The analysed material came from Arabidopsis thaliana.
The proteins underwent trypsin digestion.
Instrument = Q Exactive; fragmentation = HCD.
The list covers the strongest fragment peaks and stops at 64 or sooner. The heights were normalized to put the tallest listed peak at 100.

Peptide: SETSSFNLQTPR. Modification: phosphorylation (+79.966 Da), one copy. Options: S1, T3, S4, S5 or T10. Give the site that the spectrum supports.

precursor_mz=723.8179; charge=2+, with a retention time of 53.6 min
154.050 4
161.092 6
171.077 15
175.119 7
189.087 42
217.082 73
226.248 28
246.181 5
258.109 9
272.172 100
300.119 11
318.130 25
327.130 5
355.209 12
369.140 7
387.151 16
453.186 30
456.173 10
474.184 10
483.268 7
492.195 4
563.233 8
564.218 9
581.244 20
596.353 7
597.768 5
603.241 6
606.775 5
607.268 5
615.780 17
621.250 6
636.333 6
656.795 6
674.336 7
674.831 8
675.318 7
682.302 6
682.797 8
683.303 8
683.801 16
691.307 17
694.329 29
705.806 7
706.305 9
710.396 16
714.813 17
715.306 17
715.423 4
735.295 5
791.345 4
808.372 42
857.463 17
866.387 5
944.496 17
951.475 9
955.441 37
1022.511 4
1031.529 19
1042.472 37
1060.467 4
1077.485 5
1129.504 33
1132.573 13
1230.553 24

The location is T10: SETSSFNLQT(ph)PR. The fragment evidence, y3 at 453.186, y6 at 808.372 and y7 at 955.441, agrees with T10 but not with S5. Looking at y6 at 808.372, y7 at 955.441 and y8 at 1042.472, the match is with T10, not with S4. The site that agrees with y6 at 808.372, y7 at 955.441 and y8 at 1042.472 is T10 and not T3.

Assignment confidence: 0.99
Marked peaks: 175.119 [y1], 272.172 [y2], 453.186 [y3], 581.244 [y4], 694.329 [y5], 808.372 [y6], 955.441 [y7], 1042.472 [y8], 1129.504 [y9], 1230.553 [y10], 615.780 [y10(2+)], 217.082 [b2], 318.130 [b3], 492.195 [b5], 866.387 [b8], 355.209 [y3-H3PO4], 483.268 [y4-H3PO4], 563.233 [y4-H2O], 564.218 [y4-NH3], 596.353 [y5-H3PO4], 710.396 [y6-H3PO4], 791.345 [y6-NH3], 857.463 [y7-H3PO4], 944.496 [y8-H3PO4], 1031.529 [y9-H3PO4], 1132.573 [y10-H3PO4], 606.775 [y10-H2O(2+)], 607.268 [y10-NH3(2+)], 300.119 [b3-H2O], 387.151 [b4-H2O], 474.184 [b5-H2O], 621.250 [b6-H2O], 735.295 [b7-H2O], 1077.485 [b10-H3PO4], 189.087 [a2], 674.831 [parent-H3PO4(2+)], 714.813 [parent-H2O(2+)], 715.306 [parent-NH3(2+)]